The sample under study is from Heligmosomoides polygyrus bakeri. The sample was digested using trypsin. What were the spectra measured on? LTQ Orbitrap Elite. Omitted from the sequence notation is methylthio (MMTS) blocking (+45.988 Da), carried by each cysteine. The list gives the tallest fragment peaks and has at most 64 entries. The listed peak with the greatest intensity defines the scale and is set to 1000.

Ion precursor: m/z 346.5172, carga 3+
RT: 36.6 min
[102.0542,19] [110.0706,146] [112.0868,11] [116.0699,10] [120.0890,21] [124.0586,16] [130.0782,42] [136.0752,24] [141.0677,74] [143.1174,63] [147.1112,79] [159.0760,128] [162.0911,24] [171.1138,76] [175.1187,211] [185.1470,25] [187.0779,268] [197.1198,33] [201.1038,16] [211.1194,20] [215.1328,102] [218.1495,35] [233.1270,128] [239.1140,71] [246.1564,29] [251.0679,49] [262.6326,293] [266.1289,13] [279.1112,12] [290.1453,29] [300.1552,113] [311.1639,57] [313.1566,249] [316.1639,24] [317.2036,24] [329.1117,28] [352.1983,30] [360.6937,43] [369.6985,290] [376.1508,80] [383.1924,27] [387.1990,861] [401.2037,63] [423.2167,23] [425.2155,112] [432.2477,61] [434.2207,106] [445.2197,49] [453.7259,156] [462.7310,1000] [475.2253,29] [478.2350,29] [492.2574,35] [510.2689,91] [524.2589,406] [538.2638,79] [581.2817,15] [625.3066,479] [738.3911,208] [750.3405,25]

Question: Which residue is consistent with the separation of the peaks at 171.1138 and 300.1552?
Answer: The step is 129.0414; glutamate (E) has residue mass 129.0426 and matches it.

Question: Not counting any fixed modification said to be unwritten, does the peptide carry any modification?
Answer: No, nothing to report.

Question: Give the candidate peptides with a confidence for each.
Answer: IGELTHPDR
Est. probability: 0.99

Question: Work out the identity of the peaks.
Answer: 175.12: y1 | 290.15: y2 | 387.20: y3 | 524.26: y4 | 262.63: y4 2+ | 625.31: y5 | 313.16: y5 2+ | 738.39: y6 | 369.70: y6 2+ | 434.22: y7 2+ | 462.73: y8 2+ | 171.11: b2 | 300.16: b3 | 360.69: y6-H2O 2+ | 425.22: y7-H2O 2+ | 453.73: y8-H2O 2+ | 143.12: a2 | 211.12: int TH-CO | 239.11: int TH | 352.20: int LTH | 401.20: int GELT | 102.05: immonium E | 110.07: immonium H | 112.09: immonium R-NH3